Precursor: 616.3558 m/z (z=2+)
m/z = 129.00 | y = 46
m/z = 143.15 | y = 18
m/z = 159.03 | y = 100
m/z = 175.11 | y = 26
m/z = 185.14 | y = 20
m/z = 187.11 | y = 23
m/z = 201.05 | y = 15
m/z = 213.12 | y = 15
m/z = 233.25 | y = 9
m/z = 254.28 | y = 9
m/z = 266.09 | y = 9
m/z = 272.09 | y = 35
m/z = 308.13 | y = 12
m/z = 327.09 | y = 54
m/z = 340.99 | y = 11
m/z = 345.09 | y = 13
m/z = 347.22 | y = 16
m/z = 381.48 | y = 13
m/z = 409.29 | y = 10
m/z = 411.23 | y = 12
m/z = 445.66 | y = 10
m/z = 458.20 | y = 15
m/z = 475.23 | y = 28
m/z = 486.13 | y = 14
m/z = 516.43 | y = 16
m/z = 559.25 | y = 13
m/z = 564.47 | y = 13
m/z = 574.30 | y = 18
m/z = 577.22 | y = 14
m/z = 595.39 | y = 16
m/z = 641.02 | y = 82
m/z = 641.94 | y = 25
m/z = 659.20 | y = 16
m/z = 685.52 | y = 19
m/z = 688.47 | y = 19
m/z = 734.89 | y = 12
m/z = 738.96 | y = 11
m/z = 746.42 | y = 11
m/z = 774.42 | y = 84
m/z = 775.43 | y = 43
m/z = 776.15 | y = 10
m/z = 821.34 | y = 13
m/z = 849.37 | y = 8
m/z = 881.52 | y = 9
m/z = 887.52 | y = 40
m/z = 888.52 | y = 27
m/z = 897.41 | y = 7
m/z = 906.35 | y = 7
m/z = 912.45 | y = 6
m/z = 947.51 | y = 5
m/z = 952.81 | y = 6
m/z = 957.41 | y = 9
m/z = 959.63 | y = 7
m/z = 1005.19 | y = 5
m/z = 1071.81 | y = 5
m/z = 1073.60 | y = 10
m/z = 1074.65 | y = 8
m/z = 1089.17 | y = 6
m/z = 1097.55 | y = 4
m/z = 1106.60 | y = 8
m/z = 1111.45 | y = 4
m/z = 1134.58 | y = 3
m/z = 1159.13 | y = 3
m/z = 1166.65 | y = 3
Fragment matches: 347.22 y3 +SLK, 475.23 y4 +Q, 574.30 y5 +V, 774.42 y7 +SL, 887.52 y8 +L, 1073.60 y9 +W, 345.09 b3 +GTW, 458.20 b4 +L, 129.00 y1-H2O, 327.09 b3-H2O, 775.43 y7 isotope, 888.52 y8 isotope, 1074.65 y9 isotope
Likeliest peptide: GTWLSLVQSLK
ID confidence: confident
Mods: none
Calculated mass: 1230.6972 Da
Mass error: -0.1 ppm
Bond coverage: 6 of 10
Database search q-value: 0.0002
Neutral mass: 1230.697 Da
Order not shown by the fragments: G1-T2, S5-L6, S9-K11

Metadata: Species: Xenopus laevis. The sample: material: egg extract; extract: biotinylated H3.3 N-terminal tail peptide pull-down, streptavidin beads. The proteins underwent trypsin digestion. Instrument: Orbitrap Fusion; fragmentation: HCD. Fragment tolerance: 0.5 m/z.